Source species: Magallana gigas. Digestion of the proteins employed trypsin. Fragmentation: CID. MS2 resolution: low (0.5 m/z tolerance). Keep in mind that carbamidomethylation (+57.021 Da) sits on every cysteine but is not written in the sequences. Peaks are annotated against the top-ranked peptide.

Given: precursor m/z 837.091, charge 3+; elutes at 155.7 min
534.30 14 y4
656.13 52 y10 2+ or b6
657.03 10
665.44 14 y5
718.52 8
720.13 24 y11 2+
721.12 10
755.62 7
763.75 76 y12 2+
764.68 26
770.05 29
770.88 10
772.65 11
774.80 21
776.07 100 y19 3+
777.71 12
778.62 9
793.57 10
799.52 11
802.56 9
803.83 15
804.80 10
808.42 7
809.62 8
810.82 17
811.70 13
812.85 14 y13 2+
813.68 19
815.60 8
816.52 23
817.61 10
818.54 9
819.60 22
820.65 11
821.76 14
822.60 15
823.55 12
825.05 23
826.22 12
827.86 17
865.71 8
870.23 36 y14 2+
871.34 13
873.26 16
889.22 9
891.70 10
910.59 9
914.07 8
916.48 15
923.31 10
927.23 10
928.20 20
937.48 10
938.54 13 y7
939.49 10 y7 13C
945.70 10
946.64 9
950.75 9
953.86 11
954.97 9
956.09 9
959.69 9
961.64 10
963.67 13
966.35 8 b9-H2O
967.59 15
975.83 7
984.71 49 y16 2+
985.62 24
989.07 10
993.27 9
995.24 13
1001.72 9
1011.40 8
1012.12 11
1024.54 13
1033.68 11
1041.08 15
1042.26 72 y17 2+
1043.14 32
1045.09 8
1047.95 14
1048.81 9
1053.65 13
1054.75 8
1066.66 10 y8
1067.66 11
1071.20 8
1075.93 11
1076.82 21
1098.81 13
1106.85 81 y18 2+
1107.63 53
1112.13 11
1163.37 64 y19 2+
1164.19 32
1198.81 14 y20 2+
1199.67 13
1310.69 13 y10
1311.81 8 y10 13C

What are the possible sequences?
LALEDNDNVSKPFQCLMFLVR
Conf.: 99%
Alternatives: none

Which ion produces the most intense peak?
The ion at m/z 776.07 is y19 3+, corresponding to the last 19 residues (LEDNDNVSKPFQCLMFLVR), charge 3+.

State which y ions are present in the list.
y4, y5, y7, y8, y10, y11, y12, y13, y14, y16, y17, y18, y19 and y20.

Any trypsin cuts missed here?
Missed cleavages: none.

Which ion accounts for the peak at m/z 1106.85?
The annotation at m/z 1106.85 is y18 2+, which stands for the last 18 residues (EDNDNVSKPFQCLMFLVR), charge 2+.